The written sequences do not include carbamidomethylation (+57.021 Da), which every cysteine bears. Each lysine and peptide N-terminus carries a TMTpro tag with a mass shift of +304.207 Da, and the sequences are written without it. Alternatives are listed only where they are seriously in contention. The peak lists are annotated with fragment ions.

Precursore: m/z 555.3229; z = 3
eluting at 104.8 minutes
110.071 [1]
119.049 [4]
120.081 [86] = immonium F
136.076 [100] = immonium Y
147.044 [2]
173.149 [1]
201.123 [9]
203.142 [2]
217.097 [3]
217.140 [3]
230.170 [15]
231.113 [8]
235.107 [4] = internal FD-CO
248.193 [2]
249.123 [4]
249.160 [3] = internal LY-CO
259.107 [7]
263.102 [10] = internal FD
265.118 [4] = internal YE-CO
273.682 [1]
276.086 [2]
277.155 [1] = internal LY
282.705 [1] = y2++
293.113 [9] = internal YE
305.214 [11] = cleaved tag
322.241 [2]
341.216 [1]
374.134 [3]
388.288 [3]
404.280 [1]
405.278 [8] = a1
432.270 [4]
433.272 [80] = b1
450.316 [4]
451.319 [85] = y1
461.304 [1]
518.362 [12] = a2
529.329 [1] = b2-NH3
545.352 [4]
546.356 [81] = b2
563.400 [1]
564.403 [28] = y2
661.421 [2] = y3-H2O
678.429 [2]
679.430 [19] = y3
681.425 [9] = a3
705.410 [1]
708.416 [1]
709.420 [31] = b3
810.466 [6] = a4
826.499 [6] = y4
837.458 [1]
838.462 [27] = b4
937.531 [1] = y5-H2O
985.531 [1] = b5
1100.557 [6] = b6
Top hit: QLYEFDIK (almost certain, 99%)
Molecular formula: C66[13C]14H124N12[15N]4O21
Monoisotopic mass: 1662.9478 Da
Precursor error: -0.6 ppm
Explained intensity: 87%
Stretches of unproven order: none

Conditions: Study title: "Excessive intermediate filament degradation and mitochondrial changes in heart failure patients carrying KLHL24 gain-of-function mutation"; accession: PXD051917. The sample is from Homo sapiens. Protein cleavage by trypsin. Setup: Orbitrap Exploris 480, HCD.